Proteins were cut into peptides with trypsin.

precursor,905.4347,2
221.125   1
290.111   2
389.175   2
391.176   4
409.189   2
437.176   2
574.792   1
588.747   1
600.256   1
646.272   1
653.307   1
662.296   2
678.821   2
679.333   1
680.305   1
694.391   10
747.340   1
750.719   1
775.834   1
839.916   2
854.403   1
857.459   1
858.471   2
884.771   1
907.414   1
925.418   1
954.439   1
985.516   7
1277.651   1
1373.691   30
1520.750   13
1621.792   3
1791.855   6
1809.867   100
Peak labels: 694.391 y6; 857.459 y7; 985.516 y8; 574.792 y9²⁺; 1373.691 y11; 1520.750 y12; 1621.792 y13; 839.916 y14²⁺; 290.111 b3; 662.296 b6; 1809.867 p; 680.305 internal PQYQY
Sequence: MGTFPQYQYPHTLAR 99%
PTMs: none; Molecular formula: C83H120N22O22S; Monoisotopic mass: 1808.8668 Da; Precursor error: -6.6 ppm; Backbone bonds with an ion: 8 of 14; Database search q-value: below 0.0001; Measured neutral mass: 1808.855 Da; Residues the ladder does not order: P5-Q6, P10-R15